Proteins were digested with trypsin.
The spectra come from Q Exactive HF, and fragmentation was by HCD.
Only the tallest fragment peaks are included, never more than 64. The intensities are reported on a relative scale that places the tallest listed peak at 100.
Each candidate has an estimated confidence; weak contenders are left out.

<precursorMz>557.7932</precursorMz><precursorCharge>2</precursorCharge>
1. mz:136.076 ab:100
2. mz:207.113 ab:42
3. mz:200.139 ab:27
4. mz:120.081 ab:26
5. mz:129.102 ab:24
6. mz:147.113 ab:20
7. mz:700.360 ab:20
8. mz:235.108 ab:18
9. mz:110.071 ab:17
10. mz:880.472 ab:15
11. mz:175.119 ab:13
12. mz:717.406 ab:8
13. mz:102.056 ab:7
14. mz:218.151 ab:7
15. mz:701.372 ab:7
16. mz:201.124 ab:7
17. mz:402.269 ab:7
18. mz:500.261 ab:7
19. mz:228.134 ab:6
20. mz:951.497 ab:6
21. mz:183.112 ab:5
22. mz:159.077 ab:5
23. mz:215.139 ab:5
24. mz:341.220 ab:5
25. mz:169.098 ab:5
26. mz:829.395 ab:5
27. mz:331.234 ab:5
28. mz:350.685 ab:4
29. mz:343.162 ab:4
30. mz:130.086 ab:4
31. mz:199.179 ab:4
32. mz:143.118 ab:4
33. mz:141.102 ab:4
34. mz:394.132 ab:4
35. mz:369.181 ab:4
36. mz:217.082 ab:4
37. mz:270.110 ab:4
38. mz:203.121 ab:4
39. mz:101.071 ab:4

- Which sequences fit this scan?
  1) YAYDTVALAK	0.99

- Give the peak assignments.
  129.102 (y1-H2O) | 130.086 (y1-NH3) | 136.076 (immonium Y) | 147.113 (y1) | 200.139 (y2-H2O) | 201.124 (y2-NH3) | 207.113 (a2) | 217.082 (int. DT) | 218.151 (y2) | 235.108 (b2) | 331.234 (y3) | 402.269 (y4) | 717.406 (y7) | 880.472 (y8) | 951.497 (y9)

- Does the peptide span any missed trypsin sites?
  Missed sites: 0.

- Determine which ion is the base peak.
  The signal at m/z 136.076 is annotated immonium Y: the immonium ion of tyrosine.